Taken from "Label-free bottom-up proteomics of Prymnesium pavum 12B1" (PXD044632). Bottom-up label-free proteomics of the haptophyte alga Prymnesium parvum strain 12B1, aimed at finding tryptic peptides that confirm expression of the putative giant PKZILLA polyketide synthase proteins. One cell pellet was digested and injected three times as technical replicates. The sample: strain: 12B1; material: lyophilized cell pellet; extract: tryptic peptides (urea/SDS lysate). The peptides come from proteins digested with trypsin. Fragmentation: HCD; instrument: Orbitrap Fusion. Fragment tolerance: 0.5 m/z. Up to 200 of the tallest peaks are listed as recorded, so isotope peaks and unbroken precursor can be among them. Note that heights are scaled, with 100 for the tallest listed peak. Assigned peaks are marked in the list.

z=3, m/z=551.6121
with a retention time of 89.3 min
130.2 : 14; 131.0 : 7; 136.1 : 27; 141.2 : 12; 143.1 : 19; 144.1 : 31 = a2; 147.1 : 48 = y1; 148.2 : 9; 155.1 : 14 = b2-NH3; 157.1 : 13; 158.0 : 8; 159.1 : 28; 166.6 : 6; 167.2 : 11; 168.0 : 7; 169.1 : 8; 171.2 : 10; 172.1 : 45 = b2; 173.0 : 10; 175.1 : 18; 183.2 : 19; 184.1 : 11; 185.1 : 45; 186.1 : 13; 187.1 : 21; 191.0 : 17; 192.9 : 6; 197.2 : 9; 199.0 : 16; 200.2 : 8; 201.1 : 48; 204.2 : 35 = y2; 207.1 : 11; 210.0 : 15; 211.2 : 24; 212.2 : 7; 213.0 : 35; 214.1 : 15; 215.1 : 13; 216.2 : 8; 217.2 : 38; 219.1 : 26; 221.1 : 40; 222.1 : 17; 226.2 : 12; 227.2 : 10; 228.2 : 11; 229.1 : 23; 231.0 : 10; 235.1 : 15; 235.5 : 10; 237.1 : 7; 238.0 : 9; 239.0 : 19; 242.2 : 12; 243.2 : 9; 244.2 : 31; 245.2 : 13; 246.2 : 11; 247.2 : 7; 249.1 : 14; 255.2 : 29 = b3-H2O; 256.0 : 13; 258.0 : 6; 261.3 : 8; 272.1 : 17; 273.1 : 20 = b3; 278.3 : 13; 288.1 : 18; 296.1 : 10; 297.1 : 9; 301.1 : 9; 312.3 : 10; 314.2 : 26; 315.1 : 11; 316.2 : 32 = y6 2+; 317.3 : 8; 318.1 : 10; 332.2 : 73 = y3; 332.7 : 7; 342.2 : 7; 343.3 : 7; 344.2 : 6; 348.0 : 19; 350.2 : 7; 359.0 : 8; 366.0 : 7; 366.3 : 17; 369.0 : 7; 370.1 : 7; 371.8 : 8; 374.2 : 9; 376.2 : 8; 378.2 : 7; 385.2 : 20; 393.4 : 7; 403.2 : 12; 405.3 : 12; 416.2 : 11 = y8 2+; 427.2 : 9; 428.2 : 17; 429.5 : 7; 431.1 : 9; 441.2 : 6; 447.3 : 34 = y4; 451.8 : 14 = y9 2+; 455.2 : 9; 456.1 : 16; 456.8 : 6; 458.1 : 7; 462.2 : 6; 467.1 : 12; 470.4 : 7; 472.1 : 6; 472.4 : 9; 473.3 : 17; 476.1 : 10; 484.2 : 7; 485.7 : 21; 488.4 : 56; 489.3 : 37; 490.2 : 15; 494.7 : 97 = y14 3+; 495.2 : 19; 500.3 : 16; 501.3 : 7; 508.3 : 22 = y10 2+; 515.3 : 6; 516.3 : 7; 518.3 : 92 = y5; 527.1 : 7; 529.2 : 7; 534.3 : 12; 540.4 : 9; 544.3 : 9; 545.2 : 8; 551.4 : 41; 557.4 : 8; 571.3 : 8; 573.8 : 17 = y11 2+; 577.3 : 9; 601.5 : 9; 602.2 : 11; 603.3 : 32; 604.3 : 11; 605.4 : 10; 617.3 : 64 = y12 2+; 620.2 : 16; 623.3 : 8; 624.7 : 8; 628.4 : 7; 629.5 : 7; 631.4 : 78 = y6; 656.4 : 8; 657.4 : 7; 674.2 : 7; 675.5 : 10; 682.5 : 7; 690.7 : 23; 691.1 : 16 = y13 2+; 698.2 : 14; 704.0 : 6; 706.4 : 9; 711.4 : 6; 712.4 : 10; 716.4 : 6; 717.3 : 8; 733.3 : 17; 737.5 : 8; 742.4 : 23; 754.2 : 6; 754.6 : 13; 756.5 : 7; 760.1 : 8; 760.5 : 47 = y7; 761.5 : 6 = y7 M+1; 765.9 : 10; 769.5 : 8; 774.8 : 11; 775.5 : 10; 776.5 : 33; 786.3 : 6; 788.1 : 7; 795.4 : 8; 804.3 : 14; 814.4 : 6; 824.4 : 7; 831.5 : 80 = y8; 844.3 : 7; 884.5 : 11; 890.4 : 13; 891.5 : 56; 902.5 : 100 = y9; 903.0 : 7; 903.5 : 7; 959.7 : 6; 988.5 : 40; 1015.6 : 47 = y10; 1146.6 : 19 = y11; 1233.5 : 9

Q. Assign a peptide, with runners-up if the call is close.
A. NGTFSMLAAELADKGK
Confidence in the match: 99%